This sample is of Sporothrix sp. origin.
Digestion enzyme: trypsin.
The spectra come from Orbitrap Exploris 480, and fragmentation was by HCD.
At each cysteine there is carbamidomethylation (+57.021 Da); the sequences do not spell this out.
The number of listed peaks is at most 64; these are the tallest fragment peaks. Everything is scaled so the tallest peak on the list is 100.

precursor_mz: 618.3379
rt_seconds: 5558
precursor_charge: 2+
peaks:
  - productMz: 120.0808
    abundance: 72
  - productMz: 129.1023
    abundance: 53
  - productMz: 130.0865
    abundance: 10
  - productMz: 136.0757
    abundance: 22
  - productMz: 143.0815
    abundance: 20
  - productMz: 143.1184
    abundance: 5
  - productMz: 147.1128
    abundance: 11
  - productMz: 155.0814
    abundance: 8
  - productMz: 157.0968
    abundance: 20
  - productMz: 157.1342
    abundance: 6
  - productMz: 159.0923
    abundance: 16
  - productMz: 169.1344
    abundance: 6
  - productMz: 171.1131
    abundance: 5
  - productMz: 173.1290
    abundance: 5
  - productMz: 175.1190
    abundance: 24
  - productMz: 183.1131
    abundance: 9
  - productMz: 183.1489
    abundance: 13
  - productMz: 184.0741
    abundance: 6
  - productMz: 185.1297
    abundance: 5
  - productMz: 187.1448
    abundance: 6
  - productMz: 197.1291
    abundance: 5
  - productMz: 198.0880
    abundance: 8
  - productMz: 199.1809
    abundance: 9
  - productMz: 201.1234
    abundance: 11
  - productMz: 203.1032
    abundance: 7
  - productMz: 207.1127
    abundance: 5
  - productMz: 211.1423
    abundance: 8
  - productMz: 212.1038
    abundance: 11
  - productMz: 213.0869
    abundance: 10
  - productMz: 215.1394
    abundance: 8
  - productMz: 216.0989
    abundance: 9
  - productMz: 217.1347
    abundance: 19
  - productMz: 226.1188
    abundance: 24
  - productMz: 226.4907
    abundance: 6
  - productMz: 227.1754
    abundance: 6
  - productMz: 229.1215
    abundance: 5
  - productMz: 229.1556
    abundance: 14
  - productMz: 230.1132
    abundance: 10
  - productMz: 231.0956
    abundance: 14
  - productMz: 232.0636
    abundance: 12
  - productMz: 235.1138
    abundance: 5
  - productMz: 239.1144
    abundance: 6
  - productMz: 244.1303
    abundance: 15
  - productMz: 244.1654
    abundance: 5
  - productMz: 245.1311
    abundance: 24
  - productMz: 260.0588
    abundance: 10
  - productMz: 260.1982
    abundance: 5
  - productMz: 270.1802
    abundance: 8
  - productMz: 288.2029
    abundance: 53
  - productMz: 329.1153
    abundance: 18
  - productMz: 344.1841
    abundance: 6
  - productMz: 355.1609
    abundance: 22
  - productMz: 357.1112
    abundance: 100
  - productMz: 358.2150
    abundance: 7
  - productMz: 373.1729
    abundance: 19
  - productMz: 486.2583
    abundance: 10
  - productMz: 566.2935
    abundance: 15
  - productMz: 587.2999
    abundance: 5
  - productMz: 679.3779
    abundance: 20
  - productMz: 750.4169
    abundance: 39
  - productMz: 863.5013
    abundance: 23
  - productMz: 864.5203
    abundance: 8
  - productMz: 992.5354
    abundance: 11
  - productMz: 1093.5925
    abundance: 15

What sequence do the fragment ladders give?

Precursor record: m/z 618.3379 | charge 2+ | neutral mass 1234.661 Da.

Stepping through the y ions from the C-terminus, beginning from water plus a proton (19.018):
y1 175.1190: +156.1012 = R
y2 288.2029: +113.0839 = L/I
y4 566.2935: +278.0906 = a gap consistent with D + Y, or F + M, or M + M(+15.99)
y5 679.3779: +113.0844 = L/I
y6 750.4169: +71.0390 = A
y7 863.5013: +113.0844 = L/I
y8 992.5354: +129.0341 = E
y9 1093.5925: +101.0571 = T
Mass difference, last y ion to MH+: 142.08 = perhaps A + A

b-ion ladder, read starting at the N-terminus, from a single proton (1.007):
b(n) 143.0815: +142.0742 = perhaps A + A
b(n) 244.1303: +101.0488 = T
b(n) 373.1729: +129.0426 = E
b(n) 486.2583: +113.0854 = L/I

Putting the steps together: {142.0742}TELAL{278.0906}LR. This is not a full sequence. Read L as L or I.

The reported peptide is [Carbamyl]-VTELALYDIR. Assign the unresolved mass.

142.0742 Da is [Carbamyl]-V, whose residues add up to 142.074.
278.0906 Da is YD, whose residues add up to 278.090.
Its calculated mass is 1234.656 Da, and the precursor gives 1234.661.

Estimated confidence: 85%
Marked peaks: 136.0757 -> imm Y; 143.0815 -> b1; 175.1190 -> y1; 226.1188 -> b2-H2O; 244.1303 -> b2; 288.2029 -> y2; 344.1841 -> internal TEL; 355.1609 -> b3-H2O; 373.1729 -> b3; 486.2583 -> b4; 566.2935 -> y4; 679.3779 -> y5; 750.4169 -> y6; 863.5013 -> y7; 992.5354 -> y8; 1093.5925 -> y9